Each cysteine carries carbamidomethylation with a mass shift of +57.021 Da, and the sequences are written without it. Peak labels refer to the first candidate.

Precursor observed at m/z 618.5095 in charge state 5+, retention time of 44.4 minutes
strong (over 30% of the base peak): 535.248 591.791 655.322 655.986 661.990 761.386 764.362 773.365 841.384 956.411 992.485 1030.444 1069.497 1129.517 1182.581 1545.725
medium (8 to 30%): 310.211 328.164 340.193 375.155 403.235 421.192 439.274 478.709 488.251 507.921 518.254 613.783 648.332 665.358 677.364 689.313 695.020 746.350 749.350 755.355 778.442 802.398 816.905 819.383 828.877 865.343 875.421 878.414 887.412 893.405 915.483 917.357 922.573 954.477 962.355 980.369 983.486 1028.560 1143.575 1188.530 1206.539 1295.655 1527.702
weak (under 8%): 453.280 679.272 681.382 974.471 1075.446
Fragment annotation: LVP internal at 310.211 | y5^2 at 328.164 | y3 at 403.235 | y7^2 at 421.192 | y8^2 at 478.709 | b5-H2O at 488.251 | y4 at 518.254 | y9^2 at 535.248 | y10^2 at 591.791 | y11^2 at 648.332 | y5 at 655.322 | y17^3 at 661.990 | PIVEPE[Cation:Al] internal at 689.313 | y18^3 at 695.020 | b7 at 749.350 | y13-H2O^2 at 764.362 | y13^2 at 773.365 | y14-H2O^2 at 828.877 | y7 at 841.384 | y15-H2O^2 at 878.414 | y15^2 at 887.412 | b9 at 893.405 | y8 at 956.411 | y17-H2O^2 at 983.486 | y17^2 at 992.485 | y9 at 1069.497 | y10 at 1182.581 | y11 at 1295.655 | y13-H2O at 1527.702 | y13 at 1545.725
First choice: YAAISQDSGLVPIVEPEILLDGEHDIDR + an aluminium ion in place of three protons (+23.958 Da) (site open) (0.90)

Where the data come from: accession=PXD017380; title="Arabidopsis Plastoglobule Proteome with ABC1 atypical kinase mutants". The analysed material came from Arabidopsis thaliana. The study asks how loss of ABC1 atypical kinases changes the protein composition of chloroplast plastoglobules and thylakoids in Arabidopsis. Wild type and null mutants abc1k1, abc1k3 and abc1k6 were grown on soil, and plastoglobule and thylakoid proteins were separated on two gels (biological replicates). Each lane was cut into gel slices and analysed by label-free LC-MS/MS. Conditions of this sample: strain: Col-0; time: 2.5 weeks growth; medium: soil, 16 hour photoperiod. Digested with trypsin. Acquisition was done on Q Exactive.